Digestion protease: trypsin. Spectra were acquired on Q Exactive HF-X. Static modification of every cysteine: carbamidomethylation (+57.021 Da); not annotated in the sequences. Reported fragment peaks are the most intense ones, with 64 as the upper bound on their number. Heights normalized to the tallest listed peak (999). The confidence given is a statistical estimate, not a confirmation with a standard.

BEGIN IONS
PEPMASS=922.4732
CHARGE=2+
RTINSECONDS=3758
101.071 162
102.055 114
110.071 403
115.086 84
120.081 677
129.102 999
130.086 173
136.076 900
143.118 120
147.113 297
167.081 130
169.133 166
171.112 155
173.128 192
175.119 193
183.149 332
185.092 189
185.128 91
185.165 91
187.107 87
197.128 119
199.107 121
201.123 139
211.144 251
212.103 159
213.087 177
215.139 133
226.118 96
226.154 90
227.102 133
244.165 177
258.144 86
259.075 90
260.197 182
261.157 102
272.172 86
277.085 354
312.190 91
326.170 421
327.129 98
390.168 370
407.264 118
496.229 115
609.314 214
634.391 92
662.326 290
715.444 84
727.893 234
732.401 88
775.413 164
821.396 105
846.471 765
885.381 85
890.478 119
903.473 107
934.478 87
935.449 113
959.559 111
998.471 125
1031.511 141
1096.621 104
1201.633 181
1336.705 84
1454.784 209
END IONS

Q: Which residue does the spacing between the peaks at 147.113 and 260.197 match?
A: Here the gap is 113.084, a match for leucine or isoleucine (L/I) with its residue mass of 113.084.

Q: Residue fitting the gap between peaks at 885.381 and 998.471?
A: Gap of 113.090 observed, consistent with residue mass 113.084 for leucine or isoleucine (L/I).

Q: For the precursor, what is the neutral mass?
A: Take the m/z, subtract 1.00728, multiply what remains by 2, and you get 1842.932 Da.

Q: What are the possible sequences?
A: M[Oxidation]ELPNFHIPDNLFLK
How sure: 99%
Alternatives: n/a

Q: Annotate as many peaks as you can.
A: {"102.055": "imm(E)", "110.071": "imm(H)", "120.081": "imm(F)", "129.102": "y1-H2O", "130.086": "y1-NH3", "147.113": "y1", "213.087": "b2-CH4SO", "259.075": "b2-H2O", "260.197": "y2", "277.085": "b2", "326.170": "b3-CH4SO", "327.129": "internal PDN", "390.168": "b3", "407.264": "y3", "496.229": "internal PNFH", "609.314": "internal PNFHI", "634.391": "y5", "727.893": "y12^2", "732.401": "y6-NH3", "821.396": "b7-CH4SO", "846.471": "y7", "885.381": "b7", "890.478": "precursor-CH4SO^2", "934.478": "b8-CH4SO", "959.559": "y8", "998.471": "b8", "1096.621": "y9", "1454.784": "y12"}

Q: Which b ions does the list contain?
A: b2, b3, b7 and b8.

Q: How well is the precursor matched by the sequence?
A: Theoretical m/z 922.4742; mass error -1.1 ppm.

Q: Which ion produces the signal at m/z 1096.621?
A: Assignment for m/z 1096.621: y9, i.e. the last 9 residues (HIPDNLFLK), charge 1+.

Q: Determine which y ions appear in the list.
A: y1, y2, y3, y5, y7, y8, y9 and y12.